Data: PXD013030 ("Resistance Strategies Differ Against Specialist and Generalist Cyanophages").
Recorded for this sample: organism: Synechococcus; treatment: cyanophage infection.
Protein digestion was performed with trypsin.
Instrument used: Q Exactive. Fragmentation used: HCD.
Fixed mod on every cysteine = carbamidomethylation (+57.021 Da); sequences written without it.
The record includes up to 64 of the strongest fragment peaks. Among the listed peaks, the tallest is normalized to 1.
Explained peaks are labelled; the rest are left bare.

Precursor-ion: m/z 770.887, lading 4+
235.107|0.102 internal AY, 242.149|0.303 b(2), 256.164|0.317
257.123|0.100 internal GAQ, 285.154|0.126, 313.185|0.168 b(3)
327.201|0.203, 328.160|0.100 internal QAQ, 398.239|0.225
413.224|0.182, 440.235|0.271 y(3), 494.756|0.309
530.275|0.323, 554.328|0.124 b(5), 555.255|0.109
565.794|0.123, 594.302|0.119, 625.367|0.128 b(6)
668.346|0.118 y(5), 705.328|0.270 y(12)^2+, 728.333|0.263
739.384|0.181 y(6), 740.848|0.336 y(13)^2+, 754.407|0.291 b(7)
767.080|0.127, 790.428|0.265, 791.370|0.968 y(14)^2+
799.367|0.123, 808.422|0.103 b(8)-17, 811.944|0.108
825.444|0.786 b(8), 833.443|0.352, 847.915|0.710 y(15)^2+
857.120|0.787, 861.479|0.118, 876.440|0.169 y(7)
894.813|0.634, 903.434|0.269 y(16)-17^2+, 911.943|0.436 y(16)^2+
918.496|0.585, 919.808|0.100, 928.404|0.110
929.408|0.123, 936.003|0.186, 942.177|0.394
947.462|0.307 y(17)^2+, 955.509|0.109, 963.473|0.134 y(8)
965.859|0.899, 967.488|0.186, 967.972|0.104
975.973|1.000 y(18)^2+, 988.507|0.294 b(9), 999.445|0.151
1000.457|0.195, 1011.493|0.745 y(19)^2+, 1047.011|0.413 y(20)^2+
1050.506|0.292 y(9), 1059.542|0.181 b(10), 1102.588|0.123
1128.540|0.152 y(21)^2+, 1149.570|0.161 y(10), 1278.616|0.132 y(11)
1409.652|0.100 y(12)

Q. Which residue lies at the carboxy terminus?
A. Arginine (R)

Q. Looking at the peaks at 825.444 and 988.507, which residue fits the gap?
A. It works out to 163.063, which fits tyrosine (Y) (residue mass 163.063).

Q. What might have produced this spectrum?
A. LQAQLAEAYAAGAQLTAMEVSSHALDQHR
Chance of being right: 99%
Also possible: none

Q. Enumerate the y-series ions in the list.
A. y3, y5, y6, y7, y8, y9, y10, y11, y12, y13, y14, y15, y16, y17, y18, y19, y20 and y21.

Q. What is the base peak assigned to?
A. The ion y(18)^2+ gives the peak at m/z 975.973; it corresponds to the last 18 residues (GAQLTAMEVSSHALDQHR), charge 2+.

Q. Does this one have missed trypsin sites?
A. Count: 0.

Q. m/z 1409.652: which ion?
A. m/z: 1409.652 | Ion: y(12) | Description: the last 12 residues (MEVSSHALDQHR), charge 1+